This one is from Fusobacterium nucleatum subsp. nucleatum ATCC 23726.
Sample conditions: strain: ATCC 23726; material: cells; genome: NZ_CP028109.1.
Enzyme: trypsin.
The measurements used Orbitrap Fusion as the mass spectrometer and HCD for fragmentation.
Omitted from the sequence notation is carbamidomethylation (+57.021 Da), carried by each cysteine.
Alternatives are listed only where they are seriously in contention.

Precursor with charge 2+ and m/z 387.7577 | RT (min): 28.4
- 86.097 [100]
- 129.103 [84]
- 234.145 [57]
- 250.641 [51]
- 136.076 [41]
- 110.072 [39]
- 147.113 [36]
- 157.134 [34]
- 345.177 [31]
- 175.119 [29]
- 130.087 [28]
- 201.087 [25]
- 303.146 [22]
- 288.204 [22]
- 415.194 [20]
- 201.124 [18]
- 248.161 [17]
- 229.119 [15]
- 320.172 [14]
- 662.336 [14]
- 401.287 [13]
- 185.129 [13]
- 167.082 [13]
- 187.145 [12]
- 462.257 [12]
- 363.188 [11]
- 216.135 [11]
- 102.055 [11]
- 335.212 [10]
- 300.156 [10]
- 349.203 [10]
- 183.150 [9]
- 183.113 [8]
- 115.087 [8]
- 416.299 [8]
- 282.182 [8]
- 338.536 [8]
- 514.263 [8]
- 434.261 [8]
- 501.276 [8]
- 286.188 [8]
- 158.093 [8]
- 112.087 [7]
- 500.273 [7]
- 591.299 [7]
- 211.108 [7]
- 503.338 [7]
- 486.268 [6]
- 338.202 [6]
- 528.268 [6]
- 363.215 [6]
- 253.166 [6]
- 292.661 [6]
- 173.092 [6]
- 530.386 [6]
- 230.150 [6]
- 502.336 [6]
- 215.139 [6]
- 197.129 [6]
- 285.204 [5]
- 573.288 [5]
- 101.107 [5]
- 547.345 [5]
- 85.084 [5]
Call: KVISVTK
ID confidence: 0.95
Modified residues: none
Formula: C35H67N9O10
Calculated monoisotopic mass: 773.5011 Da
Mass error: -0.3 ppm
Share of listed intensity explained: 28%
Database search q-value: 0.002
Neutral mass: 773.501 Da
Order not fixed by the main ion series: K1-V2, S4-V5
Matched peaks:
- 86.097 [100] = L/I immonium
- 129.103 [84] = y1-H2O+
- 234.145 [57] = unassigned
- 250.641 [51] = unassigned
- 136.076 [41] = unassigned
- 110.072 [39] = unassigned
- 147.113 [36] = y1+
- 157.134 [34] = unassigned
- 345.177 [31] = unassigned
- 175.119 [29] = unassigned
- 130.087 [28] = y1-NH3+
- 201.087 [25] = unassigned
- 303.146 [22] = unassigned
- 288.204 [22] = unassigned
- 415.194 [20] = unassigned
- 201.124 [18] = unassigned
- 248.161 [17] = y2+
- 229.119 [15] = unassigned
- 320.172 [14] = unassigned
- 662.336 [14] = unassigned
- 401.287 [13] = unassigned
- 185.129 [13] = unassigned
- 167.082 [13] = unassigned
- 187.145 [12] = unassigned
- 462.257 [12] = unassigned
- 363.188 [11] = unassigned
- 216.135 [11] = unassigned
- 102.055 [11] = unassigned
- 335.212 [10] = unassigned
- 300.156 [10] = unassigned
- 349.203 [10] = unassigned
- 183.150 [9] = unassigned
- 183.113 [8] = unassigned
- 115.087 [8] = unassigned
- 416.299 [8] = unassigned
- 282.182 [8] = unassigned
- 338.536 [8] = unassigned
- 514.263 [8] = unassigned
- 434.261 [8] = y4+
- 501.276 [8] = unassigned
- 286.188 [8] = unassigned
- 158.093 [8] = unassigned
- 112.087 [7] = unassigned
- 500.273 [7] = unassigned
- 591.299 [7] = unassigned
- 211.108 [7] = unassigned
- 503.338 [7] = unassigned
- 486.268 [6] = unassigned
- 338.202 [6] = unassigned
- 528.268 [6] = unassigned
- 363.215 [6] = unassigned
- 253.166 [6] = unassigned
- 292.661 [6] = unassigned
- 173.092 [6] = unassigned
- 530.386 [6] = unassigned
- 230.150 [6] = y2-H2O+
- 502.336 [6] = unassigned
- 215.139 [6] = unassigned
- 197.129 [6] = unassigned
- 285.204 [5] = unassigned
- 573.288 [5] = unassigned
- 101.107 [5] = a1+
- 547.345 [5] = y5+
- 85.084 [5] = unassigned
Further peaks fit a co-eluting peptide: LAEVESK (2+), giving b2+ 185.129, y2+ 234.145, y3+ 363.188, y4+ 462.257, y5+ 591.299, y6+ 662.336